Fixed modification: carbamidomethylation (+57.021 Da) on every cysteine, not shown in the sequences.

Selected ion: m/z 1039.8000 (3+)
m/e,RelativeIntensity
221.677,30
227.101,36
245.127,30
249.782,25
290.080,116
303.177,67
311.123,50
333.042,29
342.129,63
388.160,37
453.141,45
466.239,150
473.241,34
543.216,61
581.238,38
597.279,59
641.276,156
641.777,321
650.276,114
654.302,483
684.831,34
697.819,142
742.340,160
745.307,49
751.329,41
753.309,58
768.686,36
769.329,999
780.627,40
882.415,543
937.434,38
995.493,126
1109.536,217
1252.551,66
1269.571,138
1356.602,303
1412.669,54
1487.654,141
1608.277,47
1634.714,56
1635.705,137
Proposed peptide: CEYKYPEDLTLAFMSCNLIN(+0.98)GMYQR, confident
Calculated monoisotopic mass: 3116.3752 Da | Mass error: +1.0 ppm | Protein match: Probable elongation factor 1-gamma (eef-1G, P54412) | Neutral mass: 3116.378 Da
Annotated peaks: y6 = 769.329, y7 = 882.415, y5 = 654.302, y11 = 1356.602, y9 = 1109.536, b12^2 = 742.340, b10-18^2 = 641.276, y3 = 466.239, b11-18^2 = 697.819, y12 = 1487.654, y10 = 1269.571, y8 = 995.493, b2 = 290.080, b10^2 = 650.276, y2 = 303.177, y10-17 = 1252.551, internal PED = 342.129, b8^2 = 543.216, y4 = 597.279, y13 = 1634.714, b3 = 453.141, b4 = 581.238, internal PE = 227.101

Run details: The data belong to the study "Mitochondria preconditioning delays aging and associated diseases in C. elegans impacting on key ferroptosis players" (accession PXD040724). The sample analysed here came from Caenorhabditis elegans. Sample details: material: whole worms; extract: tryptic digest of worm lysate. enzyme=trypsin. The spectra were recorded on Q Exactive.